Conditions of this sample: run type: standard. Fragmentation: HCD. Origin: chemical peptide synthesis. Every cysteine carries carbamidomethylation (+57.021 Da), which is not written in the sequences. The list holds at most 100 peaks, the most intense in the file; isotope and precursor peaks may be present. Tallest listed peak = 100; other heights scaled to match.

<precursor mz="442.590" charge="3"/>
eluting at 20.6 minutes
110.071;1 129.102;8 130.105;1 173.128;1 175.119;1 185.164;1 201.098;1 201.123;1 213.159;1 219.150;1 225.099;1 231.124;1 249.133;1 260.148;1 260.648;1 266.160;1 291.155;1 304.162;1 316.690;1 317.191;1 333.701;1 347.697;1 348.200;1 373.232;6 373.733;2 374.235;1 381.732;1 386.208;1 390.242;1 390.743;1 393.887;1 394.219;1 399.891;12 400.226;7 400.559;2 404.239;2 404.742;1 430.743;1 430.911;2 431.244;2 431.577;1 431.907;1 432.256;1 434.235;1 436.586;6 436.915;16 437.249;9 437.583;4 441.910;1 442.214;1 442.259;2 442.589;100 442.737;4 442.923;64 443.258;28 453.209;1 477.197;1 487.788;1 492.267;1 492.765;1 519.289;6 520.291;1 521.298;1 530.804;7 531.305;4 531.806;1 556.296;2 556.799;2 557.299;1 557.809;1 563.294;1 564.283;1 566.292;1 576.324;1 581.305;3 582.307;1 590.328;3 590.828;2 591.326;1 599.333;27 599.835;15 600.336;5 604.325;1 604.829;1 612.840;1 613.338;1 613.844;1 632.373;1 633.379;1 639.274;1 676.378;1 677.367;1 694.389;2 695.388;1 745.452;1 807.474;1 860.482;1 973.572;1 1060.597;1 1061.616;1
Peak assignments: 175.119: y1 +R | 304.162: y2 +E | 432.256: y3 +K | 519.289: y4 +S | 260.148: y4²⁺ | 632.373: y5 +L | 316.690: y5²⁺ | 745.452: y6 +L | 373.232: y6²⁺ | 860.482: y7 +D | 430.743: y7²⁺ | 973.572: y8 +L | 1060.597: y9 +S | 530.804: y9²⁺ | 599.333: y10²⁺ +H | 399.891: y10³⁺ | 266.160: b2 +KH | 581.305: b5 +SLD | 291.155: b5²⁺ | 694.389: b6 +L | 347.697: b6²⁺ | 807.474: b7 +L | 404.239: b7²⁺ | 576.324: b10²⁺ +SKE | 590.328: y10-H2O²⁺ | 249.133: b2-NH3 | 563.294: b5-H2O | 564.283: b5-NH3 | 676.378: b6-H2O | 677.367: b6-NH3 | 436.586: p-H2O³⁺ | 436.915: p-NH3³⁺ | 442.589: p³⁺ | 173.128: int. SL-CO | 201.123: int. SL | 225.099: int. HS | 453.209: int. HSLD | 110.071: H immonium | 260.648: y4²⁺ 13C | 317.191: y5²⁺ 13C | 348.200: b6²⁺ 13C | 373.733: y6²⁺ 13C | 374.235: y6²⁺ 13C2 | 400.226: y10³⁺ 13C | 400.559: y10³⁺ 13C2 | 404.742: b7²⁺ 13C | 437.249: p-NH3³⁺ 13C | 437.583: p-NH3³⁺ 13C2 | 442.923: p³⁺ 13C | 443.258: p³⁺ 13C2 | 520.291: y4 13C | 521.298: y4 13C2 | 531.305: y9²⁺ 13C | 531.806: y9²⁺ 13C2 | 582.307: b5 13C | 590.828: y10-H2O²⁺ 13C | 591.326: y10-H2O²⁺ 13C2 | 599.835: y10²⁺ 13C | 600.336: y10²⁺ 13C2 | 633.379: y5 13C | 695.388: b6 13C
Suggested sequence: KHSLDLLSKER
Assignment confidence: 99%
Runners-up: none found
Calculated mass: 1324.7463 Da; Intensity explained: 91%; Measured neutral mass: 1324.748 Da; Order not fixed by the main ion series: none